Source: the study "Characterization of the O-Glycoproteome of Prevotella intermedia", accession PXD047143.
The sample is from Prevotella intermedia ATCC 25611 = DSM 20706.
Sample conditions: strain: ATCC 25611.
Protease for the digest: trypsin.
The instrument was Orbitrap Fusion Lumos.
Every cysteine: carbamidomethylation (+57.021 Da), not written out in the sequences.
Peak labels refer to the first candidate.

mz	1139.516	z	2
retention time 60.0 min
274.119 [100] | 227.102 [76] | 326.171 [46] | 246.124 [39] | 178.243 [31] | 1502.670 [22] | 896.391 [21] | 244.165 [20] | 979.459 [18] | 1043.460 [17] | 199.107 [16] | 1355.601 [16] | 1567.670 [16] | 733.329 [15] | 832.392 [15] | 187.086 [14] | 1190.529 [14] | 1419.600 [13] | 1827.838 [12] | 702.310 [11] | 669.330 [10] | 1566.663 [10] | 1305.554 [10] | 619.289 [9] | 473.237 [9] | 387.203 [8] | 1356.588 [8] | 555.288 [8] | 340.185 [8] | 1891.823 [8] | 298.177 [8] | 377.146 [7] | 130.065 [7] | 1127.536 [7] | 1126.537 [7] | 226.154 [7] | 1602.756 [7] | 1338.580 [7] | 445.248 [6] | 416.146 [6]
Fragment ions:
b2: 274.119
internal PE: 227.102
internal PEV: 326.171
a2: 246.124
y12-CH4SO: 1502.670
y7: 896.391
y2: 244.165
y8-CH4SO: 979.459
y8: 1043.460
internal PE-CO: 199.107
y11-CH4SO: 1355.601
y12 13C: 1567.670
y6: 733.329
y7-CH4SO: 832.392
y9: 1190.529
y11: 1419.600
y15-CH4SO: 1827.838
internal PEVFND: 702.310
y6-CH4SO: 669.330
y12: 1566.663
y10: 1305.554
y5: 619.289
internal PEVF: 473.237
b3: 387.203
y5-CH4SO: 555.288
internal LPE: 340.185
y15: 1891.823
internal FND: 377.146
y9-CH4SO 13C: 1127.536
y9-CH4SO: 1126.537
y2-H2O: 226.154
Likeliest peptide: SWLPEVFNDFFYNNNM[Oxidation]PK
Estimated confidence: 99%
Modified residues: oxidation on M16 | Formula: C107H144N24O30S | Monoisotopic mass: 2277.0201 Da | Explained intensity: 86% | Bond coverage: 11 of 17 | Neutral mass: 2277.017 Da | Specificity: one end was not made by the enzyme | Residues the ladder does not order: S1-W2, P4-V6, N14-M16, P17-K18